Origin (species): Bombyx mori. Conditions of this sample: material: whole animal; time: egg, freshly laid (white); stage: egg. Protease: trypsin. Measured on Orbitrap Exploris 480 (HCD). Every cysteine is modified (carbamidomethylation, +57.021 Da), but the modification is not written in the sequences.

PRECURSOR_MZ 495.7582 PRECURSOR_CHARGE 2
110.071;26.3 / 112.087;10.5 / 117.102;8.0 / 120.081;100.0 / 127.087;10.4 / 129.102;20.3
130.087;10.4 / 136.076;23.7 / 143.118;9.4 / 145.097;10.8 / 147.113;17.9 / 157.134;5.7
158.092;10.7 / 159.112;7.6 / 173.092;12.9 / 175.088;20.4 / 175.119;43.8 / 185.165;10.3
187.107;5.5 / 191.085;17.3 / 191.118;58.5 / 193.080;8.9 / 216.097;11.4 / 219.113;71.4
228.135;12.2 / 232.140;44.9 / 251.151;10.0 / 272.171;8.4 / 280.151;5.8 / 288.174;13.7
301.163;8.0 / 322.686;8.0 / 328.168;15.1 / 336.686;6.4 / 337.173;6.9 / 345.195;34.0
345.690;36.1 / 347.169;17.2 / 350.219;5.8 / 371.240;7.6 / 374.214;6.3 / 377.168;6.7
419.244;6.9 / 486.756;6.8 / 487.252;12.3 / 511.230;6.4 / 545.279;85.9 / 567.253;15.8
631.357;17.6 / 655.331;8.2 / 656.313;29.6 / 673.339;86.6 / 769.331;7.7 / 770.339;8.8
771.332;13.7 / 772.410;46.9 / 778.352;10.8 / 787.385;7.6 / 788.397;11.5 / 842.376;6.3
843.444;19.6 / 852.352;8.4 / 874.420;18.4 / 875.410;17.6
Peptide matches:
#1 FAVQGNAQR | 99%
Modifications: none
Calculated monoisotopic mass: 989.5043 Da
Mass error: -2.5 ppm
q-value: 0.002
Observed mass: 989.502 Da
Peptide ends: one end was not made by the enzyme
Stretches of unproven order: G5-N6, A7-Q8
Fragment ions: 112.087 is imm R-NH3, 120.081 is imm F, 158.092 is y1-NH3, 175.119 is y1, 191.118 is a2, 219.113 is b2, 228.135 is internal VQ, 337.173 is y6²⁺, 374.214 is y3, 486.756 is p-H2O²⁺, 487.252 is p-NH3²⁺, 545.279 is y5, 656.313 is y6-NH3, 673.339 is y6, 772.410 is y7, 843.444 is y8